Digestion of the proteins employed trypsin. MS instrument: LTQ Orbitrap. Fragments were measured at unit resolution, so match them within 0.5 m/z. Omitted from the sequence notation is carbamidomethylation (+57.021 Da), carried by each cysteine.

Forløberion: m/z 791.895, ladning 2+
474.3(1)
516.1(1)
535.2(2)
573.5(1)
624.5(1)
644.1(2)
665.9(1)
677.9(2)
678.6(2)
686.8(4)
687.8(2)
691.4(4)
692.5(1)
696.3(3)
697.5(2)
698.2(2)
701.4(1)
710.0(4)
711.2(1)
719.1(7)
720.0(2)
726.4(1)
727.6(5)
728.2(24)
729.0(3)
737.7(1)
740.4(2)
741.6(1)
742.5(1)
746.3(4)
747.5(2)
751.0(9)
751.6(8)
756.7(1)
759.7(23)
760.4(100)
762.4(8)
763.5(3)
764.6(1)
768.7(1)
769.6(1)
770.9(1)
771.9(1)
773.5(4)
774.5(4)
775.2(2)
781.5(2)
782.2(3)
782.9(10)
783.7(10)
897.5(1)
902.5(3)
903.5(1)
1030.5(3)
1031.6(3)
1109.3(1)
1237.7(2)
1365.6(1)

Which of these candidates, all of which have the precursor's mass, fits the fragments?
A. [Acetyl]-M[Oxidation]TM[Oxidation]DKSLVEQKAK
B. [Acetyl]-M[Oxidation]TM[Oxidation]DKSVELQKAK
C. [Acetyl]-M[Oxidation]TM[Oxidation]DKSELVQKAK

C, peptide [Acetyl]-M[Oxidation]TM[Oxidation]DKSELVQKAK. b and y ions matched: 11 for A, 11 for B and 13 for C.

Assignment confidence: 99%
Fragment annotation: 751.0 is b6-NH3, 782.9 is precursor-H2O 2+, 902.5 is y8, 903.5 is y8 isotope, 1030.5 is y9, 1031.6 is y9 isotope